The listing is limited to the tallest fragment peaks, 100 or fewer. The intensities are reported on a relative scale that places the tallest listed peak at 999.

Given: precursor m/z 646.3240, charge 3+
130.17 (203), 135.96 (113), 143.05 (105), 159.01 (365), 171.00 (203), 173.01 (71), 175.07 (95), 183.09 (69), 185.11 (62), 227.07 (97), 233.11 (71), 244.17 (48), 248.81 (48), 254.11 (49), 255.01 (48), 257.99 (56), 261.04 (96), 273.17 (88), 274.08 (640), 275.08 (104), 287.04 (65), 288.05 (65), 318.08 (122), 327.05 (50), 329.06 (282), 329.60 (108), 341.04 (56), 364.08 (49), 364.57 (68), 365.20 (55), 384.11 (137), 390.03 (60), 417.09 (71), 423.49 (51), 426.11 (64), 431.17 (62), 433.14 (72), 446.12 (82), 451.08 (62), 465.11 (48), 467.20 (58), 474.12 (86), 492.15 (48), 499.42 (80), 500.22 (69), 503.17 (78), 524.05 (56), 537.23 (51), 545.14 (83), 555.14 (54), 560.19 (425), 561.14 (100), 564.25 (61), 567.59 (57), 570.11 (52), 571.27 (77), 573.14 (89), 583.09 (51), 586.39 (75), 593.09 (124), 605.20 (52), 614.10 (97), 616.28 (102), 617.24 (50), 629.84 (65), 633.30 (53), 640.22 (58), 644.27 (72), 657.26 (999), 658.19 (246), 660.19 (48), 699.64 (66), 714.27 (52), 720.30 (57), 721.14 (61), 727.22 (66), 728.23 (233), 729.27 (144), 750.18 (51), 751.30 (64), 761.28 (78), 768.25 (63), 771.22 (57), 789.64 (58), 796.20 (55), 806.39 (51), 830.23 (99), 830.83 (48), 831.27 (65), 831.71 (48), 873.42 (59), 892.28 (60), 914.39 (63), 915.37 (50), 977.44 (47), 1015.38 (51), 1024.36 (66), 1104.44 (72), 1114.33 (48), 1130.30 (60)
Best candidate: AVFLGGVYDTWAPGGGDVR
Certainty: 0.99
Modified residues: none | Molecular formula: C89H129N23O26 | Monoisotopic mass: 1935.9479 Da | Error: +1.2 ppm | Backbone bonds with an ion: 14 of 18 | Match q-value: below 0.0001 | From protein: Photosystem II CP43 reaction center protein (psbC, Q118V6) | Neutral mass: 1935.950 Da | Order not shown by the fragments: A1-V2, Y8-D9, G16-D17
Interpreted peaks: 135.96 Y immonium | 143.05 a2 | 159.01 W immonium | 171.00 b2 | 175.07 y1 | 273.17 b6(2+) | 274.08 y2 | 318.08 b3 | 329.06 y7(2+) | 431.17 b4 | 446.12 y4 | 503.17 y5 | 545.14 b6 | 560.19 y6 | 561.14 y6 13C | 616.28 a7 | 644.27 b7 | 657.26 y7 | 658.19 y7 13C | 728.23 y8 | 729.27 y8 13C | 914.39 y9 | 1015.38 y10

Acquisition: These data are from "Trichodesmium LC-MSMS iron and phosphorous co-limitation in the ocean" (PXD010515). Origin (species): Trichodesmium erythraeum IMS101. Conditions of this sample: strain: IMS101. Proteins were cut into peptides with trypsin. MS/MS acquired on Orbitrap Fusion. Fragment tolerance: 0.5 m/z.